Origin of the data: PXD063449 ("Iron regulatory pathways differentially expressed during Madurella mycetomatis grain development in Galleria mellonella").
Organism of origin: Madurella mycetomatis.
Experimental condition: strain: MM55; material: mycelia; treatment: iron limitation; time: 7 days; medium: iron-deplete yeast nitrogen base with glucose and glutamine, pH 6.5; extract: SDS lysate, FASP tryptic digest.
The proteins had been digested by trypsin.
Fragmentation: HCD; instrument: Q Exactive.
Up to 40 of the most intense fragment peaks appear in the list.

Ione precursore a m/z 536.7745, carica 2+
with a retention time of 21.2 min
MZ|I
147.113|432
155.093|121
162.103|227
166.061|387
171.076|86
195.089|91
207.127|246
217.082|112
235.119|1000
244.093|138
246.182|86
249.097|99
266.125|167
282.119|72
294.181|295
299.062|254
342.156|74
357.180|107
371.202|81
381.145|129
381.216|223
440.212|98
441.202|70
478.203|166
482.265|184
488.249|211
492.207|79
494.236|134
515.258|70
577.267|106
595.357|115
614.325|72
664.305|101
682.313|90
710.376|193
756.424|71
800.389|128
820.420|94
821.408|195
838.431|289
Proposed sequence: PHQDLTSFK
Confidence: confident
Modifications: none | Monoisotopic mass: 1071.5349 Da | Cleavages seen: 8 of 8 | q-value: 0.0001 | From protein: (S)-2-haloacid dehalogenase (MMYC01_200341, A0A175WHR5) | Organism: Madurella mycetomatis | Precursor neutral mass: 1071.534 Da
Interpreted peaks: 147.113: y1+, 294.181: y2+, 381.216: y3+, 482.265: y4+, 595.357: y5+, 710.376: y6+, 838.431: y7+, 488.249: y8++, 235.119: b2+, 478.203: b4+, 820.420: y7-H2O+, 821.408: y7-NH3+, 207.127: a2+, 244.093: int QD, 266.125: int HQ, 357.180: int QDL, 494.236: int HQDL